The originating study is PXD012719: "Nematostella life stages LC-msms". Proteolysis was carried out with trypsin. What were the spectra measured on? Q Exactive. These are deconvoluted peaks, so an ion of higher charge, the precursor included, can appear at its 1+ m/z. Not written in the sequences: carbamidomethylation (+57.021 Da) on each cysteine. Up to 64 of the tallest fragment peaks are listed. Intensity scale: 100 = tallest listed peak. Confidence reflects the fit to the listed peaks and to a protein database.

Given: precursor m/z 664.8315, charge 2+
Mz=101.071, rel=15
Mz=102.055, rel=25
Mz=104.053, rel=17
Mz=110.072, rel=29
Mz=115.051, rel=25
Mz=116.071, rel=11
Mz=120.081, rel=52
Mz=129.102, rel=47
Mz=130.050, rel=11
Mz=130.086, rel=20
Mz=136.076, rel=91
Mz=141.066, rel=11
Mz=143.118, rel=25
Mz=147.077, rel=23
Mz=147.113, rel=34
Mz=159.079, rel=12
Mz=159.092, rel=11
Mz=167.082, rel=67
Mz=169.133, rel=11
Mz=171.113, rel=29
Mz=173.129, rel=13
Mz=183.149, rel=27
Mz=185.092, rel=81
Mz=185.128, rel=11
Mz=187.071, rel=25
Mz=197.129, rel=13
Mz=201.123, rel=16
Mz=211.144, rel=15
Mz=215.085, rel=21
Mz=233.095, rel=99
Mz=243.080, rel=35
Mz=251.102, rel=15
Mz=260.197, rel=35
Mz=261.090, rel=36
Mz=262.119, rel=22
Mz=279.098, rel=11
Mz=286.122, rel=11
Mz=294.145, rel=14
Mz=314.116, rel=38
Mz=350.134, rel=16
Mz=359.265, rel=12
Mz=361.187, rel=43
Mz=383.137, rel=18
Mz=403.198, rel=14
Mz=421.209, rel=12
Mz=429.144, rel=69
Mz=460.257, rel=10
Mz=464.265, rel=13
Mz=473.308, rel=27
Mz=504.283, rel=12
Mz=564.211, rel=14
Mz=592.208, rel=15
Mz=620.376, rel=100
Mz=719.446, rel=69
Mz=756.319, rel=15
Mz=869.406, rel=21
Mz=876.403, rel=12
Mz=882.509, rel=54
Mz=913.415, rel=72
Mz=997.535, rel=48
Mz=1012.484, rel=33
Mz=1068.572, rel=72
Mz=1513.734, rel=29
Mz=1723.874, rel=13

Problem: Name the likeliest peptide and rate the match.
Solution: EMADYVFNVLK
Reliability: 0.99
Next best: -

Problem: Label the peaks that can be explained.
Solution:
* 620.376 = y5
* 233.095 = a2
* 136.076 = immonium Y
* 1068.572 = y9
* 429.144 = b4-H2O
* 719.446 = y6
* 882.509 = y7
* 120.081 = immonium F
* 997.535 = y8
* 129.102 = y1-H2O
* 361.187 = int. VFN
* 314.116 = b3-H2O
* 261.090 = b2
* 260.197 = y2
* 243.080 = b2-H2O
* 147.113 = y1
* 473.308 = y4
* 102.055 = a1
* 187.071 = int. AD
* 262.119 = int. FN
* 130.086 = y1-NH3
* 104.053 = immonium M
* 350.134 = int. ADY
* 592.208 = b5-H2O
* 251.102 = int. DY-CO
* 359.265 = y3
* 279.098 = int. DY
* 460.257 = int. VFNV

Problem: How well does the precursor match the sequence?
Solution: Calculated m/z 664.8314 implies an error of +0.2 ppm.